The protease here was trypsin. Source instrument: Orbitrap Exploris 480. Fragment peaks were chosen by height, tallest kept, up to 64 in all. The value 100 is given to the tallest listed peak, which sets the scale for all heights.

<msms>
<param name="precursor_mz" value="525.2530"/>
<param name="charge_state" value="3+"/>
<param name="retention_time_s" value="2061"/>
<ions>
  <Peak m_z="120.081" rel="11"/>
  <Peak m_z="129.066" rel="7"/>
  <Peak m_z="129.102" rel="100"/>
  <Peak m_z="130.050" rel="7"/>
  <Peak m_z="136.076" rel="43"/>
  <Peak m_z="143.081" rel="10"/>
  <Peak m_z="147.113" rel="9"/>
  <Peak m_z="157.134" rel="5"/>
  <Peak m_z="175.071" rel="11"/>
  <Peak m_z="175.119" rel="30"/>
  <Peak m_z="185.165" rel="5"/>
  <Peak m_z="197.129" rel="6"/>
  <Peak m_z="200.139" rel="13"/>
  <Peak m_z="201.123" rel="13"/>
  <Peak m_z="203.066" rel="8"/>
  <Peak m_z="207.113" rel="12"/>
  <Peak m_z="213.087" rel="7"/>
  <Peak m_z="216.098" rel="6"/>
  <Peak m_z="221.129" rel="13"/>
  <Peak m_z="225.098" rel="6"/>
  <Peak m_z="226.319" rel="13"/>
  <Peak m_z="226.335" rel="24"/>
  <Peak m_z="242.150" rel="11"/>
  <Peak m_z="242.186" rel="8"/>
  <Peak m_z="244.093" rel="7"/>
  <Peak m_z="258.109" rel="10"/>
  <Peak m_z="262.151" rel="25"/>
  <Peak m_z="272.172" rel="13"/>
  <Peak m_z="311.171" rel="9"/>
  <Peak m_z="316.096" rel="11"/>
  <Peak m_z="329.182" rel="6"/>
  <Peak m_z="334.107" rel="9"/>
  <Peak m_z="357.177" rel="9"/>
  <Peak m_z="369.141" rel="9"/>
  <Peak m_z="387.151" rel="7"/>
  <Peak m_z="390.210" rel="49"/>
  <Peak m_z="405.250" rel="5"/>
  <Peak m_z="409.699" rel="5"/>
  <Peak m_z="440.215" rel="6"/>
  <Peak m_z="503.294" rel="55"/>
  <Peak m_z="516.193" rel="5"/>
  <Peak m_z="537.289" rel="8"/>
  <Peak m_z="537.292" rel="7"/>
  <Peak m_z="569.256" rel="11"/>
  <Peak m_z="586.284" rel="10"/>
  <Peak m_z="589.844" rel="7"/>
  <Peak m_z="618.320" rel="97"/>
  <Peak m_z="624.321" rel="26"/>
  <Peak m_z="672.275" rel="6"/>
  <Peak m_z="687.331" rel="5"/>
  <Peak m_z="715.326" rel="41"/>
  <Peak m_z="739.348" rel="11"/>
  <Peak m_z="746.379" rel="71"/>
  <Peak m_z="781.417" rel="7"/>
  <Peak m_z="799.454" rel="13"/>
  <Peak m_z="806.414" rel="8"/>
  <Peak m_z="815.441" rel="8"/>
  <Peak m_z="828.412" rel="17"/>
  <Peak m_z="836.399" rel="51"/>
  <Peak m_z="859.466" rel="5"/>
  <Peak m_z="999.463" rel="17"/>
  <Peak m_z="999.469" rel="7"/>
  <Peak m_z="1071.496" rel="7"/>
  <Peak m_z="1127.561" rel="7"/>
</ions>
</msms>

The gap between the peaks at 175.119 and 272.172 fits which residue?
Gap of 97.053 observed, consistent with residue mass 97.053 for proline (P).

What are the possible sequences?
DSMLKYPDSHQPR
How sure: 0.99

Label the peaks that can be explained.
- 136.076: immonium Y
- 175.071: a2
- 175.119: y1
- 203.066: b2
- 272.172: y2
- 316.096: b3-H2O
- 334.107: b3
- 405.250: int. LKY
- 537.289: y4
- 624.321: y5
- 739.348: y6
- 836.399: y7
- 999.463: y8
- 1127.561: y9
Likely co-fragmented peptide: AKEEQELQDIQSR (3+, m/z 525.26): b2 200.139, y2 262.151, b3 329.182, y3 390.210, y4 503.294, b5 586.284, y5 618.320, b6 715.326, y6 746.379, b7 828.412, y7 859.466, b9 1071.496